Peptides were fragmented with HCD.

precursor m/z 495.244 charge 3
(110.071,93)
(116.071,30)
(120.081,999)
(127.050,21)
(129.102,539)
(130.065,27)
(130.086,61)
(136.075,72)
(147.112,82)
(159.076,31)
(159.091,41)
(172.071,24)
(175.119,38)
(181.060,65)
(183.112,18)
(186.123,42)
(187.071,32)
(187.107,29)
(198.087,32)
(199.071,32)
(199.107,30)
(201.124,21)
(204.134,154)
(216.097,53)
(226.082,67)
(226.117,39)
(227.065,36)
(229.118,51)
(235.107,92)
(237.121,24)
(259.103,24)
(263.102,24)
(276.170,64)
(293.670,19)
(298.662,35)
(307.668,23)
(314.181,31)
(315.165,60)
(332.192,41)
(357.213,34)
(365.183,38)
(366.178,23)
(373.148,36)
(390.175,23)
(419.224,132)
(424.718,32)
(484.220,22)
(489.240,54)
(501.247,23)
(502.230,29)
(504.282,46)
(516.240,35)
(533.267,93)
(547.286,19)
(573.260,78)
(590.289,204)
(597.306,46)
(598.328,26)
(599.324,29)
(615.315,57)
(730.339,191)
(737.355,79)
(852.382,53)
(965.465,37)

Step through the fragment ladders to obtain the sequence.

The precursor ion (m/z 495.244, charge 3+) has a neutral mass of 1482.710 Da.

Reading from the C-terminal end, the y series starts at water plus a proton (19.018):
y1 147.112: +128.094 = K
y2 204.134: +57.022 = G
y3 332.192: +128.058 = Q
y4 419.224: +87.032 = S
y5 533.267: +114.043 = N
y6 590.289: +57.022 = G
y7 737.355: +147.066 = F
y8 852.382: +115.027 = D
y9 965.465: +113.083 = L/I
What is left from the last y ion to MH+: 518.25 = a gap, not read here

From these steps alone: [gap 518.25]LDFGNSQGK. Any L could be I.

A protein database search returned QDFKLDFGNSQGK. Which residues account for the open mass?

The gap of 518.25 is QDFK, calculated 518.249.
The whole peptide comes to 1482.710 Da, against 1482.710 measured.

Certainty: 0.99
Peak identities: Imm-F 120.081; y1-H2O 129.102; y6 590.289; b6-NH3 730.339; y2 204.134; y4 419.224; y5 533.267; internal-DF-CO 235.107; y1 147.112; y7 737.355; y6-NH3 573.260; b2-H2O 226.082; internal-FK 276.170; y1-NH3 130.086; y3-NH3 315.165; b5-NH3 615.315; prec-H2O^3 489.240; y8 852.382; a2 216.097; internal-LD 229.118; internal-DFKL 504.282; y2-H2O 186.123; y3 332.192; b6-H2O^2 365.183; y9 965.465; b2-NH3 227.065; b3-H2O 373.148; y5-NH3 516.240; internal-KLD 357.213; y3-H2O 314.181; y2-NH3 187.107; b4-NH3 502.230; internal-GNS 259.103; internal-DF 263.102; internal-GN 172.071; b4-H2O 501.247; b5-H2O^2 307.668; internal-LD-CO 201.124; y10^2 547.286